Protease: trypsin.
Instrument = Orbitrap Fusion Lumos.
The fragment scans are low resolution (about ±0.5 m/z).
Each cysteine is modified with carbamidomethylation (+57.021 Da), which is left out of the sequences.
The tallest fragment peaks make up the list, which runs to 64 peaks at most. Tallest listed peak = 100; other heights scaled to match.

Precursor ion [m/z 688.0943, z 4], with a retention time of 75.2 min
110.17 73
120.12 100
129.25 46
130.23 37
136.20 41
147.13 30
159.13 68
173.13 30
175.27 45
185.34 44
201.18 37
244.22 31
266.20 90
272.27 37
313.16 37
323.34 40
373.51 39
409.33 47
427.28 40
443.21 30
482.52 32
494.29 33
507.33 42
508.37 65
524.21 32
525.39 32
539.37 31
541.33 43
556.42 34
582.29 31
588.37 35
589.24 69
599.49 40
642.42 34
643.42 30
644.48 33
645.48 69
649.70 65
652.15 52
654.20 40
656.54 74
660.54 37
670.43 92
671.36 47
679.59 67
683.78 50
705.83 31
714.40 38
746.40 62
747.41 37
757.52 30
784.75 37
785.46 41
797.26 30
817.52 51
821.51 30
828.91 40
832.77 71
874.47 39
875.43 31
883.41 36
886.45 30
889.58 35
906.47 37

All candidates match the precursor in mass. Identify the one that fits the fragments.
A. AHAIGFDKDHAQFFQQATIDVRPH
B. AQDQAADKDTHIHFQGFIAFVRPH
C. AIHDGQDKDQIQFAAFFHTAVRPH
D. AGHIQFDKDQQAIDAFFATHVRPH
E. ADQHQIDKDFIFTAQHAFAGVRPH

Answer D: AGHIQFDKDQQAIDAFFATHVRPH.

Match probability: 0.99
Annotation: 110.17 [imm. H] | 120.12 [imm. F] | 266.20 [b3] | 409.33 [y3] | 507.33 [b5] | 508.37 [y4] | 645.48 [y5] | 670.43 [b12²⁺] | 683.78 [precursor-H2O⁴⁺] | 746.40 [y6] | 747.41 [y6 13C] | 817.52 [y7]